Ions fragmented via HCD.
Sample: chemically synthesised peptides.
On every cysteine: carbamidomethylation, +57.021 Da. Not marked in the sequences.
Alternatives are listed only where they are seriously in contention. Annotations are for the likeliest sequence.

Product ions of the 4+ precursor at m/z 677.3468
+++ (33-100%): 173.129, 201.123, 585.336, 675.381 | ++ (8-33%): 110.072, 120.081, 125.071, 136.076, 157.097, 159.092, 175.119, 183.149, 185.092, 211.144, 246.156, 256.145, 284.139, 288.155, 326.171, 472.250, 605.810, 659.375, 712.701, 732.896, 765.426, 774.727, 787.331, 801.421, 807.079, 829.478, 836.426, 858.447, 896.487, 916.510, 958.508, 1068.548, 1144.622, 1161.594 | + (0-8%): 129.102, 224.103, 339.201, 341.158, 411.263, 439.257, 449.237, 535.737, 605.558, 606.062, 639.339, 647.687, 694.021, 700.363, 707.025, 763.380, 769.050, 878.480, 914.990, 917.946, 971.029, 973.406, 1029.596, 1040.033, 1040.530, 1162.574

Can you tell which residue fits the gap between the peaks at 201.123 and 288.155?
Observed difference: 87.032. Matching residue: serine (S). Residue mass: 87.032.

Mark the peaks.
110.072 = immonium H, 136.076 = immonium Y, 157.097 = internal-SP-CO, 159.092 = immonium W, 173.129 = a(2), 175.119 = y(1), 183.149 = internal-IP-CO, 185.092 = internal-SP, 201.123 = b(2), 211.144 = internal-IP, 246.156 = y(2), 256.145 = internal-PW-CO, 284.139 = internal-PW, 288.155 = b(3), 326.171 = internal-DLP, 472.250 = y(4), 585.336 = y(5), 605.558 = y(21)++++, 605.810 = y(21)++++ M+1, 606.062 = y(21)++++ M+2, 639.339 = y(17)+++, 675.381 = y(12)++, 700.363 = y(6), 712.701 = y(19)+++, 732.896 = y(13)++, 774.727 = y(20)+++, 801.421 = y(14)++, 807.079 = y(21)+++, 858.447 = y(15)++, 878.480 = y(8)-H2O, 896.487 = y(8), 914.990 = y(16)++, 958.508 = y(17)++, 1040.033 = y(18)++, 1040.530 = y(18)++ M+1, 1068.548 = y(19)++, 1161.594 = y(20)++

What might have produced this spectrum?
SLSPWGYSINHDPSRIPVDLPEAR (99%)